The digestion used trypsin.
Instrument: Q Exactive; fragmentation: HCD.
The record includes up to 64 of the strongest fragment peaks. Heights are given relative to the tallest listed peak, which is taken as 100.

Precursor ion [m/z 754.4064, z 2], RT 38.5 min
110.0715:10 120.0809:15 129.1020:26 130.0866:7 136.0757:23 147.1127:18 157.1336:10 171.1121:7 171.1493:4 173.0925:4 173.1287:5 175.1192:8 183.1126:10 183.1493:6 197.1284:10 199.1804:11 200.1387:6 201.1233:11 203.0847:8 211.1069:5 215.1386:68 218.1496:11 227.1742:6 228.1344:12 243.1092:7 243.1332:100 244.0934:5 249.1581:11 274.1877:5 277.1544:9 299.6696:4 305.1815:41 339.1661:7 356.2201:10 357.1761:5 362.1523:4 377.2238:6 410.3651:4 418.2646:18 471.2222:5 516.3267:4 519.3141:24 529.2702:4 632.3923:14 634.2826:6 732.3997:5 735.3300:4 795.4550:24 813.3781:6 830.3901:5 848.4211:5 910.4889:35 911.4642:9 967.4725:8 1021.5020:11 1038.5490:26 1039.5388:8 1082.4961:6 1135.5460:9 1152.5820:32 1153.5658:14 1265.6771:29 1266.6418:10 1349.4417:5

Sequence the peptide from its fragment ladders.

Precursor m/z 754.4064 at 2+ works out to 1506.798 Da neutral mass.

The y ions, taken from the C-terminus, build up from water plus a proton (19.018):
y1 147.1127: +128.0949 = K
y2 218.1496: +71.0369 = A
y3 305.1815: +87.0319 = S
y4 418.2646: +113.0831 = L/I
y5 519.3141: +101.0495 = T
y6 632.3923: +113.0782 = L/I
y7 795.4550: +163.0627 = Y
y8 910.4889: +115.0339 = D
y9 1038.5490: +128.0601 = Q
y10 1152.5820: +114.0330 = N
y11 1265.6771: +113.0951 = L/I
Spacing between the final y ion and MH+: 242.13 = possibly E + L/I, or K + N

b ladder (N-terminus first), start = proton (1.007):
b2 243.1332: +242.1259 = possibly E + L/I, or K + N
b3 356.2201: +113.0869 = L/I

The steps fix [242.1259 Da]LNQDYLTLSAK, where a mass stands for residues that they leave open. Any L could be I.

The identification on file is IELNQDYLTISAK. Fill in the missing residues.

The gap of 242.1259 is IE, calculated 242.127.
Its calculated mass is 1506.793 Da, and the precursor gives 1506.798.

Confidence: confident
Annotation:
- 147.1127: y1
- 218.1496: y2
- 305.1815: y3
- 418.2646: y4
- 519.3141: y5
- 632.3923: y6
- 795.4550: y7
- 910.4889: y8
- 1038.5490: y9
- 1152.5820: y10
- 1265.6771: y11
- 243.1332: b2
- 356.2201: b3
- 129.1020: y1-H2O
- 130.0866: y1-NH3
- 200.1387: y2-H2O
- 201.1233: y2-NH3
- 1135.5460: y10-NH3
- 215.1386: a2
- 228.1344: int. LN
- 243.1092: int. NQ
- 244.0934: int. QD
- 249.1581: int. YL-CO
- 277.1544: int. YL
- 339.1661: int. ELN-H2O
- 357.1761: int. ELN
- 471.2222: int. LNQD
- 136.0757: imm Y